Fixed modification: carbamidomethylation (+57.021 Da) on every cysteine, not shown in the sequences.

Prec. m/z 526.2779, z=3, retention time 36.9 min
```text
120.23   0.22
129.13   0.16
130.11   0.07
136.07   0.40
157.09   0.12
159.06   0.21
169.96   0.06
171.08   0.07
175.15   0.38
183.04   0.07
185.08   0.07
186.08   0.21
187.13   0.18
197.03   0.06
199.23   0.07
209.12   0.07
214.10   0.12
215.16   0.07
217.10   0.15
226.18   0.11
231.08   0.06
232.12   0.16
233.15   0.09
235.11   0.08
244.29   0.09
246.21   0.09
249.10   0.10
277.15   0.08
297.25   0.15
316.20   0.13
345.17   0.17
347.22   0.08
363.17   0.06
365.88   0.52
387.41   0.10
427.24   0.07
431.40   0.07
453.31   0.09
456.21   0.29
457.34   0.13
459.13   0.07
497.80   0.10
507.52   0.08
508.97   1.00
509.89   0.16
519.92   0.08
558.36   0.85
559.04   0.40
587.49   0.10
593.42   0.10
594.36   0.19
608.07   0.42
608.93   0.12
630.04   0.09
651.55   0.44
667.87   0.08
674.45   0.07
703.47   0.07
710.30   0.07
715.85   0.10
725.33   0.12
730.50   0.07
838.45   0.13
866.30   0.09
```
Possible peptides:
  GAFSVVGGGDSAAAVRR (99%)
Molecular formula: C66H109N23O22
Error: +0.1 ppm
Matched intensity: 44%
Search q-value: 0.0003
Protein match: Phosphoglycerate kinase (pgk, A0QWW3)
Residues: 357-373
Measured neutral mass: 1575.812 Da
Stretches of unproven order: G7-D10, S11-R16
Labelled peaks: [(175.15, "y1"), (730.50, "y7"), (365.88, "y7++"), (508.97, "y11++"), (558.36, "y12++"), (608.07, "y13++"), (651.55, "y14++"), (725.33, "y15++"), (507.52, "y16+++"), (129.13, "b2"), (363.17, "b4"), (157.09, "y1-H2O"), (345.17, "b4-H2O"), (120.23, "Imm-F")]

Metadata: The sample was sourced from Mycolicibacterium smegmatis. The sample: material: whole cells; medium: Middlebrook 7H9; time: mid-exponential phase (OD600 0.8); genotype: nagA deletion mutant. Enzyme: trypsin. The measurements were made on Orbitrap Fusion. The fragment scans are low resolution (about ±0.5 m/z).